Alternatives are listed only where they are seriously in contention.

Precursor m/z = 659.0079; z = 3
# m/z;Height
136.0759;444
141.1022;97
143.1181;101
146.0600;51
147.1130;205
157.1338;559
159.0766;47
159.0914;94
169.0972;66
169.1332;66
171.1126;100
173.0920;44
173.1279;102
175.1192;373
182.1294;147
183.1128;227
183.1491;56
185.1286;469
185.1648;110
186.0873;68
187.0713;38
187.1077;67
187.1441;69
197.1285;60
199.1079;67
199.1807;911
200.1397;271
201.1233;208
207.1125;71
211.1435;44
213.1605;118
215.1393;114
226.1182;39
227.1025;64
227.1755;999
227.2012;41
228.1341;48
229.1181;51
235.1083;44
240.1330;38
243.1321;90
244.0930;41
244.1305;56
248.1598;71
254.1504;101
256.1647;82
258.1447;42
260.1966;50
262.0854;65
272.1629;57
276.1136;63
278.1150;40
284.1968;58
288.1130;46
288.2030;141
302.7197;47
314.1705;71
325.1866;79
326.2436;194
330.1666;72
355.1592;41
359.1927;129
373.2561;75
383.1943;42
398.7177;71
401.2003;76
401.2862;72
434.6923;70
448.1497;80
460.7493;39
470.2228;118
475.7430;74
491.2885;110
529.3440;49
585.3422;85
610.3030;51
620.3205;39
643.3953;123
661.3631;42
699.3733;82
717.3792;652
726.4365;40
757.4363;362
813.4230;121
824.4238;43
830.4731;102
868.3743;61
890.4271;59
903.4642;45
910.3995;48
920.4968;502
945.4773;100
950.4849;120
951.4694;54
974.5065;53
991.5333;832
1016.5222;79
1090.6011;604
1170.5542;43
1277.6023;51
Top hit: ALASIEINM(ox)ADIPEGK(cm)TK 75%
Precursor neutral mass: 1974.002 Da
Assigned peaks: 147.1130 y1; 248.1598 y2; 491.2885 y4; 620.3205 y5; 717.3792 y6; 359.1927 y6^2; 830.4731 y7; 945.4773 y8; 1016.5222 y9; 1277.6023 y11; 185.1286 b2; 256.1647 b3; 699.3733 y6-H2O; 813.4230 y7-NH3; 325.1866 b4-H2O; 157.1338 a2; 254.1504 LAS-H2O internal; 272.1629 LAS internal; 330.1666 SIE internal; 401.2003 ASIE internal; 448.1497 NM(ox)AD internal; 470.2228 PEGK(cm) internal

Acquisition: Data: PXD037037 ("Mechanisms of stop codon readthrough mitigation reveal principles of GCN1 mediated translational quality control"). Species listed for the study: Caenorhabditis elegans and Homo sapiens. Enzyme: trypsin. MS/MS on Q Exactive HF, fragmentation by HCD.